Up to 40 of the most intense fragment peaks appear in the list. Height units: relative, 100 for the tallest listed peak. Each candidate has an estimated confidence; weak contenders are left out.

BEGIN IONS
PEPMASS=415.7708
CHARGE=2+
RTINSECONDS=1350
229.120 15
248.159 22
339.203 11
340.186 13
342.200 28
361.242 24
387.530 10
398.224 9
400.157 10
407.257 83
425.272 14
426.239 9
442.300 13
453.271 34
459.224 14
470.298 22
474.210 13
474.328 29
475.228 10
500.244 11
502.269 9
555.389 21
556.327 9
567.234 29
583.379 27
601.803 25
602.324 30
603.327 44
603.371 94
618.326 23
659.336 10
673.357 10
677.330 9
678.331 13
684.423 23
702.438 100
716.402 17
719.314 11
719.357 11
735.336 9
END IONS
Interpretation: KVEIITK (firm, 99%)
Error: -0.3 ppm; Explained intensity: 61%; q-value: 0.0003; Order taken from the database: none
What each peak is: y2 +TK = 248.159, y3 +I = 361.242, y4 +I = 474.328, y5 +E = 603.371, y6 +V = 702.438, b4 = 470.298, b5 +I = 583.379, b6 +T = 684.423, b3-18 = 339.203, b3-17 = 340.186, b4-17 = 453.271, a4 = 442.300, a5 = 555.389, p-17^2 = 407.257, VE internal = 229.120, VEI internal = 342.200

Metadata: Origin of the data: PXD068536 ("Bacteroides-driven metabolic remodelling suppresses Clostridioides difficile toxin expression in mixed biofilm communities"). This one is from Phocaeicola dorei CL02T00C15. Recorded for this sample: strain: CL02T00C15; medium: SAB+ broth. The protease here was trypsin. Spectrometer: timsTOF Pro.